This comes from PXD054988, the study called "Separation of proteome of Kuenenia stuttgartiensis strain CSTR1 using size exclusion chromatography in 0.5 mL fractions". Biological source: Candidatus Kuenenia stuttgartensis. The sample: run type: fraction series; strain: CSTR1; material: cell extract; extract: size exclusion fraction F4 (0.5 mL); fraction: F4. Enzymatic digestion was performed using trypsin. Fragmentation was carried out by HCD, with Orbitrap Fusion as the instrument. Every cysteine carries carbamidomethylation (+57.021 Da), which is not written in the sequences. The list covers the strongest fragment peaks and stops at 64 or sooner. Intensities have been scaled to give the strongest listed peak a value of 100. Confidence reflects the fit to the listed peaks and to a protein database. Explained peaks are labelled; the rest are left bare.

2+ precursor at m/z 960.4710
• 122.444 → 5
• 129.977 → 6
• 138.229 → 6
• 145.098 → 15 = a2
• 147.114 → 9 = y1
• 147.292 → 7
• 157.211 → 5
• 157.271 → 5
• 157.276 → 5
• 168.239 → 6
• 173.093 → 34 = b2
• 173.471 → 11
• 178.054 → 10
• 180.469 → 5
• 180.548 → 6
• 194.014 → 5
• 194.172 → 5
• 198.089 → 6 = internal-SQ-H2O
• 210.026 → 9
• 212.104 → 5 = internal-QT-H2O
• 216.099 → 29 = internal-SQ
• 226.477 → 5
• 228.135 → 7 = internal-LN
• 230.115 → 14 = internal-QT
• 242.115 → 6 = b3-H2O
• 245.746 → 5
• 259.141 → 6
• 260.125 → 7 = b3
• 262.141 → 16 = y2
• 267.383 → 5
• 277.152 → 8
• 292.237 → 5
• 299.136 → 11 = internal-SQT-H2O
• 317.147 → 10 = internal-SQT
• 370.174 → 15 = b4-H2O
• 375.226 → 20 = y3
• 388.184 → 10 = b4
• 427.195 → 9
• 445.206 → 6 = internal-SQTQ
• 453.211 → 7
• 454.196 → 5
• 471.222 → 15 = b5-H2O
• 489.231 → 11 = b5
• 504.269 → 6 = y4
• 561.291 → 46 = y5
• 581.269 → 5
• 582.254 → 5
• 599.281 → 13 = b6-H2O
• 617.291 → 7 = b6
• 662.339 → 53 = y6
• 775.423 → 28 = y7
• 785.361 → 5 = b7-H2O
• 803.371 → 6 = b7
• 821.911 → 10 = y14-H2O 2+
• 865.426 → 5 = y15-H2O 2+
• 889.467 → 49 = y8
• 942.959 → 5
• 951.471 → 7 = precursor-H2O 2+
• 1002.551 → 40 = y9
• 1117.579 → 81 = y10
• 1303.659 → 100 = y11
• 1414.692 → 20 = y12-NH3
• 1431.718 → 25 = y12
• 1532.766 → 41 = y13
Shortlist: {"TASQTQWDLNLTGELDK": 0.99}
Theoretical neutral mass: 1918.9272 Da | Error: +0.1 ppm | Share of listed intensity explained: 82% | Backbone bonds with an ion: 15 of 16 | Protein's organism: Kuenenia stuttgartiensis | Neutral mass: 1918.927 Da